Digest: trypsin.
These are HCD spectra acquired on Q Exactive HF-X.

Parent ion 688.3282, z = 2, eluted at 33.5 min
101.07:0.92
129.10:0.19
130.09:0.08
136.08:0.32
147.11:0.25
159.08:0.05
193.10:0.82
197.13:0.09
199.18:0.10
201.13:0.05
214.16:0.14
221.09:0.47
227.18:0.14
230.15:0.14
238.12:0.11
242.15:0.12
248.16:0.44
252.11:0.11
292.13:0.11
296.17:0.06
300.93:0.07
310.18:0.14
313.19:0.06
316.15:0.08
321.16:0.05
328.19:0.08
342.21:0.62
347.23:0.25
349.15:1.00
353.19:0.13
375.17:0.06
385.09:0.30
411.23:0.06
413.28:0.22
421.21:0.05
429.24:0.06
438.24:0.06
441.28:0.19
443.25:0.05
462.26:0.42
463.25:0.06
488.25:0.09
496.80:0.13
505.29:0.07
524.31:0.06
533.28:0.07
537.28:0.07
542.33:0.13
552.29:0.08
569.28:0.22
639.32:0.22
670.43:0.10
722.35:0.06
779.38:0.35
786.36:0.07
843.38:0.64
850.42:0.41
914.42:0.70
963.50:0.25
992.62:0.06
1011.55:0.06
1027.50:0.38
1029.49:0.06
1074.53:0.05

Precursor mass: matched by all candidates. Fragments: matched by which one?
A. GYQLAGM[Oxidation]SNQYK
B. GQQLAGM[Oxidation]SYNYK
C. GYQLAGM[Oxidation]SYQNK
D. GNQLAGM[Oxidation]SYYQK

Best fit: A
The matched b and y ions number 11 for A, 2 for B, 9 for C and 2 for D.

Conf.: 0.99
Marked peaks: imm. Q = 101.07, y1-H2O+ = 129.10, y1-NH3+ = 130.09, imm. Y = 136.08, y1+ = 147.11, a2+ = 193.10, internal QL-CO = 214.16, b2+ = 221.09, internal QL = 242.15, internal YQ = 292.13, y2+ = 310.18, internal QLA = 313.19, a3+ = 321.16, b3+ = 349.15, y3-NH3+ = 421.21, y3+ = 438.24, a5+ = 505.29, b5+ = 533.28, y4+ = 552.29, y10-H2O++ = 569.28, y5+ = 639.32, y6-CH4SO+ = 722.35, y7-CH4SO+ = 779.38, y6+ = 786.36, y7+ = 843.38, y8-CH4SO+ = 850.42, y8+ = 914.42, y9-CH4SO+ = 963.50, y9+ = 1027.50